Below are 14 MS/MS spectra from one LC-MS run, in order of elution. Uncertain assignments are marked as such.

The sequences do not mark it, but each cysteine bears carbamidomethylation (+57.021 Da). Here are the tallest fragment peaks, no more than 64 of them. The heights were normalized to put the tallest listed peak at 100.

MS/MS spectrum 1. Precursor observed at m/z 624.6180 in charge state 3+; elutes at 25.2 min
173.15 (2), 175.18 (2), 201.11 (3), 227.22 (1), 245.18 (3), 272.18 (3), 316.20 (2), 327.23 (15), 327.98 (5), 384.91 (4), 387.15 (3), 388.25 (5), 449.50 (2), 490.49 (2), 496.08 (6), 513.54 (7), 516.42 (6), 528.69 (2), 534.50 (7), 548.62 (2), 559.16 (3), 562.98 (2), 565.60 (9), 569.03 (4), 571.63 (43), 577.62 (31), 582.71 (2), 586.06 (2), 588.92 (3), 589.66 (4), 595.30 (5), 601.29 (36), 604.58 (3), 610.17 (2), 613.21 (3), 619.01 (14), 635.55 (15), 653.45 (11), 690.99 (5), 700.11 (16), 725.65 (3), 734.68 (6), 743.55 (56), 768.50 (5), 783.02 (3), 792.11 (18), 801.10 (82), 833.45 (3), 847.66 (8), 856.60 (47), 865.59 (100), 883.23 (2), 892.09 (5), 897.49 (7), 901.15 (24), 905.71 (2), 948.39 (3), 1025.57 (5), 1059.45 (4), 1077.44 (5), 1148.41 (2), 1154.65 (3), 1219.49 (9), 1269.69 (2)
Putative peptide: AAEDSEDEKEDHKNVR
Confidence: secure, 99%
Species: Pogona vitticeps
Residues whose order the peaks leave open: N14-V15
Fragment ions:
175.18 → y1
272.18 → b3
327.23 → y5 2+
387.15 → b4
388.25 → y3
513.54 → y8 2+
516.42 → y4
577.62 → y14 3+ or y9 2+
601.29 → y15 3+ or b11-H2O 2+
619.01 → p-H2O 3+
635.55 → y10 2+
653.45 → y5
690.99 → y11-H2O 2+
700.11 → y11 2+
743.55 → y12 2+
768.50 → y6
792.11 → y13-H2O 2+
801.10 → y13 2+
856.60 → y14-H2O 2+
865.59 → y14 2+
892.09 → y15-H2O 2+
897.49 → y7
901.15 → y15 2+
1025.57 → y8
1154.65 → y9
1219.49 → b11
1269.69 → y10

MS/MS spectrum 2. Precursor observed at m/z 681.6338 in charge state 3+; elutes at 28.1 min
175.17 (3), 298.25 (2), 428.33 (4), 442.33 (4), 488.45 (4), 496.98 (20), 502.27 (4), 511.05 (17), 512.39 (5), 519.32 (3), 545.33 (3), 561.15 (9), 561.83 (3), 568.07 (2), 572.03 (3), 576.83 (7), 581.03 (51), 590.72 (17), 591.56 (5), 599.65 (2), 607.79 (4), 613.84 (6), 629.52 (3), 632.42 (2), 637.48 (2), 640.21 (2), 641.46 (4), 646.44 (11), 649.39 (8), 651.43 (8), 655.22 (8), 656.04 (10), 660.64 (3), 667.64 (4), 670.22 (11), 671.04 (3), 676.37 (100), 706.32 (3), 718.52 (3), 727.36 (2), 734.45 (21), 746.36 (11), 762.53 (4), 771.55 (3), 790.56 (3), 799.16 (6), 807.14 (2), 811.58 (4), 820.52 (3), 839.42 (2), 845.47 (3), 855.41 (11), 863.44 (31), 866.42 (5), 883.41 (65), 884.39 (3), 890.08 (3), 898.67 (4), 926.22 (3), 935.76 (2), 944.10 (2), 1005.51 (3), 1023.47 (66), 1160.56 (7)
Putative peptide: SCDRINHHCEGSSVQTR
Confidence: secure, 99%
Species: Pogona vitticeps
Residues whose order the peaks leave open: S1-C2, G11-S12, S13-V14, Q15-T16
Fragment ions:
175.17 → y1
511.05 → b8 2+
512.39 → y9 2+
519.32 → b4
561.15 → y14 3+
581.03 → y10 2+
590.72 → b9 2+
632.42 → b5
646.44 → b10-H2O 2+
649.39 → y11 2+
706.32 → y12 2+
727.36 → b12 2+
734.45 → y7
746.36 → b6
820.52 → b14 2+
845.47 → y8-H2O
855.41 → a7
863.44 → y8
866.42 → b7-NH3
883.41 → b7
898.67 → y15 2+
1005.51 → y9-H2O
1023.47 → y9
1160.56 → y10

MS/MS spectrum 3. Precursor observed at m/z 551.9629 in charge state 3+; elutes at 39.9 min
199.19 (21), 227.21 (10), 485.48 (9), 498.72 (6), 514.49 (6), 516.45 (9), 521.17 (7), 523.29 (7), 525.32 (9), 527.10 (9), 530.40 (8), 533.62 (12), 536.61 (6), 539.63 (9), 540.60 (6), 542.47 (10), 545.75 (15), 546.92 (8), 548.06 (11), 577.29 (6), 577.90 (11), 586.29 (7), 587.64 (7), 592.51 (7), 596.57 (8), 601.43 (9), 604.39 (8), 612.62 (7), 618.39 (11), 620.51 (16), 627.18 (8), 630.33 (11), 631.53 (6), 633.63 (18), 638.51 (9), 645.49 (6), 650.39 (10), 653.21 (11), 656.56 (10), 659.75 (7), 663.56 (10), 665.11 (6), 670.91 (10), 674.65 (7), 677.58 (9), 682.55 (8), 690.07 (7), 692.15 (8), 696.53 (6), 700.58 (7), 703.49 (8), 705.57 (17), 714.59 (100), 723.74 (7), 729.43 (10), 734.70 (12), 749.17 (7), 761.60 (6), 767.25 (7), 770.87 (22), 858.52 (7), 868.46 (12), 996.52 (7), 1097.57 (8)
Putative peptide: IISTAATKTESSVMSK
Confidence: secure, 99%
Species: Pogona vitticeps
Residues whose order the peaks leave open: S11-V13, M14-K16
Fragment ions:
199.19 → a2
227.21 → b2
498.72 → y9 2+
620.51 → y12 2+
630.33 → a7
638.51 → y6
645.49 → b13 2+
670.91 → y13 2+
705.57 → y14-H2O 2+
714.59 → y14 2+
767.25 → y7
770.87 → y15 2+
868.46 → y8
996.52 → y9
1097.57 → y10

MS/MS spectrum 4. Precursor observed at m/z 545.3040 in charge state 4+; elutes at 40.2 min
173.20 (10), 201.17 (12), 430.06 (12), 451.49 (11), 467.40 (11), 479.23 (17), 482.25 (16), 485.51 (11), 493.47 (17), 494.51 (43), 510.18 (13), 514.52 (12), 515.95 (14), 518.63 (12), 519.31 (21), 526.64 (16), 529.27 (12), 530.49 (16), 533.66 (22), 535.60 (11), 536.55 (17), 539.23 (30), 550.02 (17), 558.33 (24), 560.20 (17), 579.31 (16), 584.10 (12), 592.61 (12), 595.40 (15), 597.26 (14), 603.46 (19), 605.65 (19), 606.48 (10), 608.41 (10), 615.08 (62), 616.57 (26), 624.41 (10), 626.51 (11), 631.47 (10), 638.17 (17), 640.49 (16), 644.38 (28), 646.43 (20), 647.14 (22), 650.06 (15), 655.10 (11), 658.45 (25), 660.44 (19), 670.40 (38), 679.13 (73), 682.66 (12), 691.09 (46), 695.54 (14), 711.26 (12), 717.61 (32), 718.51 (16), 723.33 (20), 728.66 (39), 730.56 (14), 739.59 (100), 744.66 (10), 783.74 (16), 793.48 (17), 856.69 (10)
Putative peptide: QLPQQQVQLQEAQVRKEK
Confidence: secure, 99%
Species: Pogona vitticeps
Residues whose order the peaks leave open: Q1-Q4, E11-V14, R15-K18
Fragment ions:
467.40 → b4
494.51 → y8 2+
558.33 → y9 2+
560.20 → y4
595.40 → b5
615.08 → y10 2+
679.13 → y11 2+
723.33 → b6
728.66 → y12 2+
856.69 → y14 2+

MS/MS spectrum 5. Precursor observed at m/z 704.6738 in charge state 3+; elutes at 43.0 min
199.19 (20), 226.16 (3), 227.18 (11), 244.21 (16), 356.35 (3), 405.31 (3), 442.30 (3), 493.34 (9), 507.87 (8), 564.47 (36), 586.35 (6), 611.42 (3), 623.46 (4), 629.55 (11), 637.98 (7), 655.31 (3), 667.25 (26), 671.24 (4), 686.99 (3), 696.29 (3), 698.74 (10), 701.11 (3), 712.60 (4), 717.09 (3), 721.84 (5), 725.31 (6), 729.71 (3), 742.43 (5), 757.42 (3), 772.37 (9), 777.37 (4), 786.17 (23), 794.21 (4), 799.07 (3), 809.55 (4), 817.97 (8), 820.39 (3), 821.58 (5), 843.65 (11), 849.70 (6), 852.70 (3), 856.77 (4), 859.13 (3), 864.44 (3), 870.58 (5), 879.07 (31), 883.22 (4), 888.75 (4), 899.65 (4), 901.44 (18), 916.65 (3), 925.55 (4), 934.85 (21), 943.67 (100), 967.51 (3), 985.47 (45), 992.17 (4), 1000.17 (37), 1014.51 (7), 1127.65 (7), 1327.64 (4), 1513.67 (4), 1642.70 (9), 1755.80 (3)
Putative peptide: ILEADKRGEDPYSCYAPK
Confidence: secure, 99%
Species: Pogona vitticeps
Residues whose order the peaks leave open: R7-G8, E9-D10, P11-Y12, S13-C14, P17-K18
Fragment ions:
199.19 → a2
226.16 → y2-H2O
227.18 → b2
244.21 → y2
356.35 → b3
442.30 → b8 2+
493.34 → y8 2+
564.47 → b10 2+
629.55 → y16 3+
667.25 → y17 3+
698.74 → p-H2O 3+
721.84 → y12 2+
725.31 → y6
786.17 → y13 2+
817.97 → b14 2+
843.65 → y14 2+
879.07 → y15 2+
899.65 → b15 2+
943.67 → y16 2+
967.51 → y8-H2O
985.47 → y8
1000.17 → y17 2+
1127.65 → b10

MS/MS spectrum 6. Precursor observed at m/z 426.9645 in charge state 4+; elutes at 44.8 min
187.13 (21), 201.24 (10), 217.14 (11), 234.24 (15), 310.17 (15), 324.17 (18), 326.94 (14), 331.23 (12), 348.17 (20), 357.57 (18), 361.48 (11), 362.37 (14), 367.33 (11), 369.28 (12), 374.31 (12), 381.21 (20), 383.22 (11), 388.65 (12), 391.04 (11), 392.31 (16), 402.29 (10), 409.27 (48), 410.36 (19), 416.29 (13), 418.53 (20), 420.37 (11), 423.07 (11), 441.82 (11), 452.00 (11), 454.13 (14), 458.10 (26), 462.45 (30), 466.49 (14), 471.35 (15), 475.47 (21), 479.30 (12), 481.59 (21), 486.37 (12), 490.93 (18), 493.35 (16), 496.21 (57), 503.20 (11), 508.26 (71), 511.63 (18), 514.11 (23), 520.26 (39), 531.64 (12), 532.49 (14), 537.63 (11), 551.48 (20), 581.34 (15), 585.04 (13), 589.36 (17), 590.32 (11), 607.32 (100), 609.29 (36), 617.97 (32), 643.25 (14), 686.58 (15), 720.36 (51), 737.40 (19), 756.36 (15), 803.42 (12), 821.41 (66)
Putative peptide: FDAHGDIKTIVCNSK
Confidence: secure, 99%
Species: Pogona vitticeps
Residues whose order the peaks leave open: F1-A3, G5-D6, S14-K15
Fragment ions:
217.14 → y2-NH3
234.24 → y2
348.17 → y3
475.47 → y8 2+
493.35 → b9 2+
508.26 → y4
520.26 → y14 3+ or b14 3+
589.36 → y10 2+ or y5-H2O
607.32 → y5
617.97 → y11 2+
643.25 → b6
686.58 → y12 2+
720.36 → y6
756.36 → b7
821.41 → y7

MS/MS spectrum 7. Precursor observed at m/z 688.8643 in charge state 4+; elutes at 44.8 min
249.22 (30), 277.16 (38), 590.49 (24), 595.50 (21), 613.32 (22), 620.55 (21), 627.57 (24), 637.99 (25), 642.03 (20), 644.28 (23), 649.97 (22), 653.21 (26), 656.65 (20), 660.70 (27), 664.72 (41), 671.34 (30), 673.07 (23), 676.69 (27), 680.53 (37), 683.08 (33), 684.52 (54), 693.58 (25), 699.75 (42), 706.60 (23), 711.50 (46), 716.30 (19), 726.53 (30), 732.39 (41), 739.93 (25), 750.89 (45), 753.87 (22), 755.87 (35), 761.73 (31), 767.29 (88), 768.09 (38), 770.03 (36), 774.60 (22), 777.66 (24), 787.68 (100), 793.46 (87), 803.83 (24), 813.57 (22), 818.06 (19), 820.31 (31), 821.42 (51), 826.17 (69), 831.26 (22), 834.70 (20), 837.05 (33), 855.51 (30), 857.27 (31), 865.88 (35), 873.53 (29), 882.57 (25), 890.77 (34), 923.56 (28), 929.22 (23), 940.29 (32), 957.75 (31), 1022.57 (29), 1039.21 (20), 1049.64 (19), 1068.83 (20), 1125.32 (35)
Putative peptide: YLVQNGAQVEAKAKDDQTPLHISAR
Confidence: secure, 99%
Species: Pogona vitticeps
Residues whose order the peaks leave open: Y1-L2, V3-Q4, N5-G6, A7-Q8, A11-K12, A13-K14, P19-H21, I22-R25
Fragment ions:
249.22 → a2
277.16 → b2
620.55 → b17 3+
684.52 → p-H2O 4+
693.58 → y19 3+
726.53 → y13 2+
750.89 → b14 2+
770.03 → b21 3+
793.46 → y7
826.17 → y15 2+
865.88 → b16 2+
890.77 → y16 2+
940.29 → y17 2+
1022.57 → y9
1125.32 → y21 2+

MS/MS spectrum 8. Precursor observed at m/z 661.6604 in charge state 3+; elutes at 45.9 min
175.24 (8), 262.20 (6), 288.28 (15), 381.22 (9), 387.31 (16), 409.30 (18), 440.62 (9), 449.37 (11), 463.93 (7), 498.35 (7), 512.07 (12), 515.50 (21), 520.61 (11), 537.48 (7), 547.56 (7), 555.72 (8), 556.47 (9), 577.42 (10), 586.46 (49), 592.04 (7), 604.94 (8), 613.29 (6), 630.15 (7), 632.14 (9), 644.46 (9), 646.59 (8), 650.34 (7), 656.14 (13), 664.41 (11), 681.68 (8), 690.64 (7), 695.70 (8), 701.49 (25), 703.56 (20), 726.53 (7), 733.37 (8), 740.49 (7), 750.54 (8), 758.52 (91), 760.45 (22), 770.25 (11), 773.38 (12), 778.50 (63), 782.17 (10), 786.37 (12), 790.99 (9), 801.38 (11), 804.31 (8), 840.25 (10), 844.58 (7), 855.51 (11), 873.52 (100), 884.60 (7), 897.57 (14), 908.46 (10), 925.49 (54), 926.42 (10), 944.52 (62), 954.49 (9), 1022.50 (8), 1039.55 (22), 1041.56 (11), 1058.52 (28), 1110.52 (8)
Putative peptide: GTIHPASNFNADGDAQVLR
Confidence: secure, 99%
Species: Pogona vitticeps
Residues whose order the peaks leave open: G1-H4, P5-A6
Fragment ions:
175.24 → y1
288.28 → y2
387.31 → y3
409.30 → b4
498.35 → y4-NH3
515.50 → y4
520.61 → b10 2+
555.72 → b11 2+
577.42 → b6
586.46 → y5
613.29 → b12 2+
664.41 → b7
701.49 → y6
740.49 → y7-H2O
758.52 → y7
760.45 → b8-H2O
778.50 → b8
855.51 → y8-H2O
873.52 → y8
908.46 → b9-NH3
925.49 → b9
926.42 → b9 isotope
944.52 → y9
1022.50 → b10-NH3
1039.55 → b10
1041.56 → y10-NH3
1058.52 → y10
1110.52 → b11

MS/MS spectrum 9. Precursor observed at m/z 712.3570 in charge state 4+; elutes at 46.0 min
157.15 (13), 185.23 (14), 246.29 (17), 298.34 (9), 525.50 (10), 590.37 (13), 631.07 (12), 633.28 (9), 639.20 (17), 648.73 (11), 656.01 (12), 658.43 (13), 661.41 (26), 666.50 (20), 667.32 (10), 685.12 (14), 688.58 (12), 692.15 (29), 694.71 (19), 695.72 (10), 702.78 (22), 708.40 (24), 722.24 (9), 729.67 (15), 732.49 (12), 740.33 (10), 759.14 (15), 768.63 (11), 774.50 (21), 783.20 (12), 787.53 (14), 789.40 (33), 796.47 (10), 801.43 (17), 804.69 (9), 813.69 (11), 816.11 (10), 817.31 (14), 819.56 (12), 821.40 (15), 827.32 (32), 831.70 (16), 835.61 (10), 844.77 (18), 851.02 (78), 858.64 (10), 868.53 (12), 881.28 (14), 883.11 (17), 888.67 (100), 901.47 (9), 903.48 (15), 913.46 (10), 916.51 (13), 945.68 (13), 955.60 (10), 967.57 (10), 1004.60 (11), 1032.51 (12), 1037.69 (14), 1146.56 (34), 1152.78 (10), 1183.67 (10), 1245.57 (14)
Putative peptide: ALLALAKGDRDENPHVNEELADNDAR
Confidence: secure, 99%
Species: Pogona vitticeps
Residues whose order the peaks leave open: A1-L2, A4-L5, A6-N13, P14-H15, D22-D24, A25-R26
Fragment ions:
157.15 → a2 or y1-H2O
185.23 → b2
246.29 → y2
298.34 → b3
525.50 → a6
590.37 → y5
661.41 → y6
692.15 → y12 2+ or b19 3+
740.33 → y13 2+
774.50 → y7
789.40 → y21 3+
801.43 → b15 2+
835.61 → b9-H2O
851.02 → b16 2+
903.48 → y8
1032.51 → y9
1146.56 → y10
1245.57 → y11

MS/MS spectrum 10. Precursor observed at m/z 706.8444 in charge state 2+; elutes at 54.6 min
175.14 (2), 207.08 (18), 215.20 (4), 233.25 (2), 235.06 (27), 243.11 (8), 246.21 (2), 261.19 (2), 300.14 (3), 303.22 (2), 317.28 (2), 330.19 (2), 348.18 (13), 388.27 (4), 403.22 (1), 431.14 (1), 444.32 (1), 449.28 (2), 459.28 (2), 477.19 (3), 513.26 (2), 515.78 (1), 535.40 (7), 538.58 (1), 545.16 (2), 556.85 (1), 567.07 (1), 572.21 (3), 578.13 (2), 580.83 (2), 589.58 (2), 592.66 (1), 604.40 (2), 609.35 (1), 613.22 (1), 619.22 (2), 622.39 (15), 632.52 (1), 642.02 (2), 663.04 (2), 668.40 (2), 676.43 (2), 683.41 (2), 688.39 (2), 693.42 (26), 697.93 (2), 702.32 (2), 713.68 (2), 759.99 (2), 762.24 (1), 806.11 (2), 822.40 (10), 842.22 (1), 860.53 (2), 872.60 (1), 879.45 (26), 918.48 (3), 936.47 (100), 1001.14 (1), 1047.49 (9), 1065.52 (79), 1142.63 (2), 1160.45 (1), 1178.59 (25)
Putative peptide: SFLEGGEASFAAAR
Confidence: secure, 99%
Species: Pogona vitticeps
Residues whose order the peaks leave open: S1-F2
Fragment ions:
175.14 → y1
207.08 → a2
235.06 → b2
300.14 → y3-NH3
348.18 → b3
388.27 → y4
477.19 → b4
535.40 → y5
622.39 → y6
693.42 → y7
702.32 → b7-H2O
822.40 → y8
879.45 → y9
918.48 → y10-H2O
936.47 → y10
1047.49 → y11-H2O
1065.52 → y11
1178.59 → y12

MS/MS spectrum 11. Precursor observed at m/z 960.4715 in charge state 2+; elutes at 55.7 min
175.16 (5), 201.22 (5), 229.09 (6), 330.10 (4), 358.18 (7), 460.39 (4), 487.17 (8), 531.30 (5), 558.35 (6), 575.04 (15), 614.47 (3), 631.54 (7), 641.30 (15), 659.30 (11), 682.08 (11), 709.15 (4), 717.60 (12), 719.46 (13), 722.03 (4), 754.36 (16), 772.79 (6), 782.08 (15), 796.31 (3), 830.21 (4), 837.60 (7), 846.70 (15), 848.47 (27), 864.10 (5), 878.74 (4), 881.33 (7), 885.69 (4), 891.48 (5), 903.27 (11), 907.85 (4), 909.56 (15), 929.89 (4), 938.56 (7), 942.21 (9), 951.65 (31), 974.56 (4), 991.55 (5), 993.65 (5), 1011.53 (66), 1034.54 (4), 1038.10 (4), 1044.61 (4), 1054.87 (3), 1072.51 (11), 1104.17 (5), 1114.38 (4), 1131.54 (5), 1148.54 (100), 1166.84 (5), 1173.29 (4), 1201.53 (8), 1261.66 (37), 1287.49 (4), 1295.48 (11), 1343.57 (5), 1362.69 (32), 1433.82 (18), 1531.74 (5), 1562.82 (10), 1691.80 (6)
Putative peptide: DLEEATLHYESTAATLR
Confidence: secure, 99%
Species: Pogona vitticeps
Residues whose order the peaks leave open: S11-T12, T15-L16
Fragment ions:
175.16 → y1
201.22 → a2
229.09 → b2
330.10 → a3
358.18 → b3
460.39 → y4
487.17 → b4
531.30 → y5
558.35 → b5
575.04 → y10 2+
614.47 → y6-H2O
631.54 → y11 2+
641.30 → b6-H2O
659.30 → b6
682.08 → y12 2+
717.60 → y13 2+
719.46 → y7
754.36 → b7-H2O
782.08 → y14 2+
846.70 → y15 2+
848.47 → y8
891.48 → b8-H2O
903.27 → y16 2+
909.56 → b8
951.65 → p-H2O 2+
993.65 → y9-H2O
1011.53 → y9
1044.61 → a9
1072.51 → b9
1131.54 → y10-NH3
1148.54 → y10
1201.53 → b10
1261.66 → y11
1362.69 → y12
1433.82 → y13
1531.74 → b14
1562.82 → y14
1691.80 → y15

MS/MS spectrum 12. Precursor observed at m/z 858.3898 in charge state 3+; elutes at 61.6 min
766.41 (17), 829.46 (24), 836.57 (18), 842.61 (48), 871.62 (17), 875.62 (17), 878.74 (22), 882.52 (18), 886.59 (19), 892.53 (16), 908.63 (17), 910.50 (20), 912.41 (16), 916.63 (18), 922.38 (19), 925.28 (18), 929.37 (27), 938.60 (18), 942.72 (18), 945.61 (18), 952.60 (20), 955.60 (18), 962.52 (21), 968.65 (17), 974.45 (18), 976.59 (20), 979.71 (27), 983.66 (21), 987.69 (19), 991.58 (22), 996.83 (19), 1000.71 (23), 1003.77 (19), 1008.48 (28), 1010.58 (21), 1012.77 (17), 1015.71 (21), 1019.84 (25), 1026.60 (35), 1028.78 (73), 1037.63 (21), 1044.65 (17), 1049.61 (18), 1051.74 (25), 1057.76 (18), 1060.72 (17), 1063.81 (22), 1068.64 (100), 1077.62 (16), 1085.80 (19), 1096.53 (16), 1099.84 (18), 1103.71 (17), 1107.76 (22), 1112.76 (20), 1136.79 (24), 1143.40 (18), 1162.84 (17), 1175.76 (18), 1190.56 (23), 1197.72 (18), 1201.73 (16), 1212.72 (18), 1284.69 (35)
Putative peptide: MYGGNM[+15.9949]LEDYVSEPEPQLETVR
Confidence: uncertain, 45%
Alternatives: M[+15.9949]YGGNMLEDYVSEPEPQLETVR, uncertain, 45%
The site of the modification is ambiguous.
Species: Pogona vitticeps
Fragment ions for the leading candidate:
842.61 → y7
912.41 → b8
952.60 → y16 2+
1068.64 → y9
1190.56 → b10
1197.72 → y10
1284.69 → y11

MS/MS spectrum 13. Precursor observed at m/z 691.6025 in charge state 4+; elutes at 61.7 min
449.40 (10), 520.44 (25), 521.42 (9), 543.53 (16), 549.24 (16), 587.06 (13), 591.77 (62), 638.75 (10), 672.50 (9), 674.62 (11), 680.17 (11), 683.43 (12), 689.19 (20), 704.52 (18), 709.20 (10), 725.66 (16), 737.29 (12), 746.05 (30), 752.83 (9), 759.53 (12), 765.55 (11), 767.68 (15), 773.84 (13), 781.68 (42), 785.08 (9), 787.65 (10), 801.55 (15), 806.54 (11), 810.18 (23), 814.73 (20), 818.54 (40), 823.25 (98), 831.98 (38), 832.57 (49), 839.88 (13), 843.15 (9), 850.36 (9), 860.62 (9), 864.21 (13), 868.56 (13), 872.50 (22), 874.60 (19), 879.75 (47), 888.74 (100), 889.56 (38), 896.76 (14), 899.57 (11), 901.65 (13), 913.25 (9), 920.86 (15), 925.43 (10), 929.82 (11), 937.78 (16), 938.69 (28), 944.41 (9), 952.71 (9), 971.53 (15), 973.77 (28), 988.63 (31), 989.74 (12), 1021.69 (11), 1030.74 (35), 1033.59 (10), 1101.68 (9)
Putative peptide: KPGMTRDDLFNTNATIVANLAAACAK
Confidence: secure, 99%
Species: Pogona vitticeps
Residues whose order the peaks leave open: K1-T12, L20-A21, A23-K26
Fragment ions:
449.40 → y4
520.44 → y5
521.42 → y5 isotope
689.19 → b12 2+
704.52 → y7
746.05 → b13 2+
781.68 → b14 2+
801.55 → y8-NH3
818.54 → y8
823.25 → b15-H2O 2+
831.98 → b15 2+
872.50 → y9-NH3
888.74 → b16 2+
889.56 → y9
973.77 → b18 2+
988.63 → y10
1030.74 → b19 2+
1101.68 → y11

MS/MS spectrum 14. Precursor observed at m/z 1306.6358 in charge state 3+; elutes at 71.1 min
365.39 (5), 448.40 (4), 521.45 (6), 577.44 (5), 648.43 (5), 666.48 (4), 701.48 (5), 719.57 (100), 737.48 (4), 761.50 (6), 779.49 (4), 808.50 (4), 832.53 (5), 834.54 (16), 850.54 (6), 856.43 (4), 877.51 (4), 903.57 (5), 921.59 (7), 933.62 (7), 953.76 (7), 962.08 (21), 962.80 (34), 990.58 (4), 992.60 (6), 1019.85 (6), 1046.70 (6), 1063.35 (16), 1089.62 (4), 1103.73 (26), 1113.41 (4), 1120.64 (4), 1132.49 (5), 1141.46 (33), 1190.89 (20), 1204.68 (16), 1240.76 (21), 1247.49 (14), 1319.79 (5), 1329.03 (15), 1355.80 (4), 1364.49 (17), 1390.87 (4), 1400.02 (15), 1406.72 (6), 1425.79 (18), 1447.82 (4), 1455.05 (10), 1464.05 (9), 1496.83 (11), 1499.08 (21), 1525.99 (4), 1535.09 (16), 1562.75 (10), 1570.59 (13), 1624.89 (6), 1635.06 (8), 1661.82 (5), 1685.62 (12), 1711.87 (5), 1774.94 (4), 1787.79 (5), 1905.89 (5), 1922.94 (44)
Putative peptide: ALCGFTEAAAQAAYLVGVSDPNSQAGQHGLVDPTQFAR
Confidence: secure, 99%
Species: Pogona vitticeps
Residues whose order the peaks leave open: A1-F5, Y14-L15, G17-V18, P21-N22, A25-Q27, P33-T34, Q35-R38
Fragment ions:
521.45 → y4
701.48 → y6-H2O
719.57 → y6
779.49 → b7
832.53 → b8-H2O
834.54 → y7
850.54 → b8
903.57 → b9-H2O
921.59 → b9
933.62 → y8
962.08 → y18 2+
992.60 → b10
1019.85 → y19 2+
1046.70 → y9
1063.35 → y20 2+
1103.73 → y10
1120.64 → b11
1141.46 → y22 2+
1190.89 → y23 2+
1240.76 → y11
1247.49 → y24 2+ or b25 2+
1319.79 → y25-H2O 2+
1329.03 → y25 2+
1364.49 → y26 2+
1390.87 → y27-H2O 2+
1400.02 → y27 2+
1425.79 → y13 or b14
1455.05 → y28-H2O 2+
1464.05 → y28 2+
1496.83 → y14
1499.08 → y29 2+
1525.99 → y30-H2O 2+
1535.09 → y30 2+
1570.59 → y31 2+
1624.89 → y15
1635.06 → y32 2+
1685.62 → y33 2+
1711.87 → y16
1922.94 → y18

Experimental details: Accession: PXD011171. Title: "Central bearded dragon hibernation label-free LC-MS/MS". The sample was obtained from Pogona vitticeps. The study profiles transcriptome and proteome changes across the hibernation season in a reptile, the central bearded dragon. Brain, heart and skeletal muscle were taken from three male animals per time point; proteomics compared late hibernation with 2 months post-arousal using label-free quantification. Enzyme: trypsin. Acquired on Orbitrap Fusion Lumos. Low-resolution MS/MS; allow 0.5 m/z on fragment masses.